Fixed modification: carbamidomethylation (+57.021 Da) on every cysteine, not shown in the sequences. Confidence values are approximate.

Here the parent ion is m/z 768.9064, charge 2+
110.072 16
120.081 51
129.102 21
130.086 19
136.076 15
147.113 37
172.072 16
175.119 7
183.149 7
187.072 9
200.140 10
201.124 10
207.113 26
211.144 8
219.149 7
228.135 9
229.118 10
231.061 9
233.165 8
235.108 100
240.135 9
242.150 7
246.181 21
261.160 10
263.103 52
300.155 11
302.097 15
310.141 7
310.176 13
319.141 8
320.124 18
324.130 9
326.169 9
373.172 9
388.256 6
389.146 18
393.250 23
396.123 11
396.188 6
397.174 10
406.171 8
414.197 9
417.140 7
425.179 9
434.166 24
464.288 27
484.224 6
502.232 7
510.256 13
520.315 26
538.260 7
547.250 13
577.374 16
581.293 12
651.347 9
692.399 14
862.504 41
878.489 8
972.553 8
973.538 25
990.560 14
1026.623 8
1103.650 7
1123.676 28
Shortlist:
1. DFGNIQGIDIAFVK [0.99]
Mass error: -0.1 ppm; Matched intensity: 63%; Species: Spodoptera frugiperda; Precursor neutral mass: 1535.798 Da
Annotation: y1+ +K (147.113); y2+ +V (246.181); y3+ +F (393.250); y4+ +A (464.288); y5+ +I (577.374); y6+ +D (692.399); y8+ +GI (862.504); y9+ +Q (990.560); y10+ +I (1103.650); b2+ +DF (263.103); b3+ +G (320.124); b4+ +N (434.166); b5+ +I (547.250); y1-H2O+ (129.102); y1-NH3+ (130.086); y9-H2O+ (972.553); y9-NH3+ (973.538); b4-NH3+ (417.140); a2+ (235.108); a4+ (406.171); internal GN (172.072); internal NI-CO (200.140); internal ID-CO (201.124); internal NI (228.135); internal ID (229.118); internal IQ (242.150); internal DIA (300.155); internal FGN (319.141); internal QGID (414.197); imm F (120.081)

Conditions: The study covers Spodoptera frugiperda and Trichoplusia ni. The sample: strain: Sf21; material: cells; extract: tryptic peptides, high pH reversed-phase prefractionated; method: MaxQuant Andromeda peak list, HCD FTMS. The enzyme used for digestion was trypsin. Fragment m/z values are singly charged equivalents where a charge could be assigned, and as recorded otherwise.